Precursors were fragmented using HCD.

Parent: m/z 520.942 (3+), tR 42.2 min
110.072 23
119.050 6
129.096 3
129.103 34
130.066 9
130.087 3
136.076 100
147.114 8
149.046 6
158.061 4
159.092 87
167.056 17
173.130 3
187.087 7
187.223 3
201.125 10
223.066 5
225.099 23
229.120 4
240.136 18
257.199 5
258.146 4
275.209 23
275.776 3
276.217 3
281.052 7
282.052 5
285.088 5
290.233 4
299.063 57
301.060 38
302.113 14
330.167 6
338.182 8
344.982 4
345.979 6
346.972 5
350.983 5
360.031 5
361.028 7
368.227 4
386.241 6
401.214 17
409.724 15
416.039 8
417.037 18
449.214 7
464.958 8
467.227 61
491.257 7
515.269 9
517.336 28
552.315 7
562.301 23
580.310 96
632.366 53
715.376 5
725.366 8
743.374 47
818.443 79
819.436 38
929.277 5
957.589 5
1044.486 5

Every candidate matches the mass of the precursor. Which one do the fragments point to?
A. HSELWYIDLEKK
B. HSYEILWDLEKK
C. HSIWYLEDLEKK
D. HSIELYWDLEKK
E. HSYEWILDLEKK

Selected: D, HSIELYWDLEKK. Matched b and y ions: 7 for A, 9 for B, 7 for C, 13 for D and 6 for E.

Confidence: 99%
Peak assignments:
110.072 → imm H
129.103 → y1-H2O
130.087 → y1-NH3
136.076 → imm Y
147.114 → y1
159.092 → imm W
173.130 → SI-CO internal
201.125 → SI internal
225.099 → b2
229.120 → DL internal
240.136 → EK-H2O internal
257.199 → y2-H2O
258.146 → EK internal
275.209 → y2
302.113 → WD internal
330.167 → SIE internal
338.182 → b3
386.241 → y3-H2O
401.214 → y6-NH3++
409.724 → y6++
449.214 → b4-H2O
467.227 → b4
491.257 → y7++
515.269 → p-NH3+++
517.336 → y4
552.315 → a5
562.301 → b5-H2O
580.310 → b5
632.366 → y5
715.376 → a6
725.366 → b6-H2O
743.374 → b6
818.443 → y6
1044.486 → b8